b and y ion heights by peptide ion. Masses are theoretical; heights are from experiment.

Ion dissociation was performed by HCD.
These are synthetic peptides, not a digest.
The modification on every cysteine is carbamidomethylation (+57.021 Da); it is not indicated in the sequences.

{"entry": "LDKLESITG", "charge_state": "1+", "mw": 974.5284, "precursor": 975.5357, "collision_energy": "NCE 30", "productMz": [229.118, 357.213, 470.297, 599.340, 686.372, 747.425, 799.456, 900.504], "ab": [15, 42, 100, 96, 80, 18, 78, 31], "label": ["b2", "b3", "b4", "b5", "b6", "y7", "b7", "b8"]}

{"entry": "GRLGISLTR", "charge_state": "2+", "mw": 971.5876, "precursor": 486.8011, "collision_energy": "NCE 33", "productMz": [175.119, 214.130, 276.167, 327.214, 380.240, 384.235, 389.251, 399.745, 458.290, 476.283, 497.319, 584.352, 589.367, 646.388, 697.436, 759.472, 798.483], "ab": [90, 29, 8, 2, 3, 3, 9, 4, 13, 50, 17, 38, 16, 100, 43, 96, 35], "label": ["y1", "b2", "y2", "b3", "y7++", "b4", "y3", "b8++", "y8++", "y4", "b5", "b6", "y5", "y6", "b7", "y7", "b8"]}

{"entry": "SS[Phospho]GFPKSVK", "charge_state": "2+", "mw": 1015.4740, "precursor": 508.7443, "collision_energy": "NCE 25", "productMz": [147.113, 246.181, 255.038, 279.684, 333.213, 353.218, 381.729, 459.128, 461.308, 465.228, 558.361, 705.429, 762.451, 870.376], "ab": [30, 5, 7, 2, 10, 4, 18, 6, 4, 7, 100, 10, 17, 3], "label": ["y1", "y2", "b2", "y5++", "y3", "y6++", "y7++", "b4", "y4", "y8++", "y5", "y6", "y7", "b8"]}

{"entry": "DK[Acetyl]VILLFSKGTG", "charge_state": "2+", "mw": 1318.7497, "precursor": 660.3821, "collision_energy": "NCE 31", "productMz": [177.087, 286.140, 362.203, 385.208, 449.235, 498.292, 596.304, 611.376, 709.388, 724.460, 822.472, 935.556, 1034.625], "ab": [2, 100, 17, 77, 23, 19, 29, 9, 26, 4, 28, 31, 17], "label": ["y2", "b2", "y4", "b3", "y5", "b4", "y6", "b5", "y7", "b6", "y8", "y9", "y10"]}

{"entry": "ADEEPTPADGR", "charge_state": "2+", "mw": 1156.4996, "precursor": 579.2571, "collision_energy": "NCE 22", "productMz": [187.071, 232.140, 316.114, 347.167, 357.182, 421.704, 445.157, 486.225, 515.257, 542.209, 543.739, 616.305, 643.257, 713.358, 842.400, 926.374, 971.443], "ab": [11, 4, 15, 1, 17, 4, 45, 7, 20, 2, 1, 4, 6, 100, 6, 1, 2], "label": ["b2", "y2", "b3", "y3", "y7++", "y8++", "b4", "y9++", "y5", "b5", "y10++", "y6", "b6", "y7", "y8", "b9", "y9"]}

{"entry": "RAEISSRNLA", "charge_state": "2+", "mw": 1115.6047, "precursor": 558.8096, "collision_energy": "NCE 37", "productMz": [357.188, 400.722, 457.744, 470.272, 514.286, 557.304, 644.336, 647.347, 760.431, 889.474, 960.511], "ab": [56, 97, 100, 47, 42, 38, 36, 38, 64, 68, 64], "label": ["b3", "b7++", "b8++", "b4", "b9++", "b5", "b6", "y6", "y7", "y8", "y9"]}

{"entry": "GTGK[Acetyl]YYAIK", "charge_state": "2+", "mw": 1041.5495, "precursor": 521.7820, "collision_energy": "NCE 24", "productMz": [147.113, 159.076, 260.197, 331.234, 386.203, 414.237, 442.747, 493.271, 494.297, 549.267, 657.361, 712.330, 783.367, 827.466, 884.488, 896.451], "ab": [42, 32, 16, 20, 13, 9, 55, 26, 23, 4, 80, 3, 4, 15, 100, 10], "label": ["y1", "b2", "y2", "y3", "b4", "y6++", "y7++", "y8++", "y4", "b5", "y5", "b6", "b7", "y6", "y7", "b8"]}

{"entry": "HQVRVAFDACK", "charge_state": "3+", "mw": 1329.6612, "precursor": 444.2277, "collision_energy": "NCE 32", "productMz": [147.113, 261.151, 266.125, 307.143, 310.685, 346.204, 365.193, 378.181, 419.738, 477.251, 483.745, 493.208, 512.770, 521.294, 533.279, 592.785, 597.308, 640.276, 691.400, 711.313, 838.468, 953.495, 1024.532], "ab": [31, 10, 15, 21, 1, 11, 2, 20, 7, 100, 2, 5, 31, 9, 15, 2, 35, 5, 1, 4, 2, 25, 12], "label": ["y1", "b4++", "b2", "y2", "b5++", "b6++", "b3", "y3", "b7++", "b8++", "y8++", "y4", "b9++", "b4", "y9++", "b10++", "y10++", "y5", "b6", "y6", "b7", "b8", "b9"]}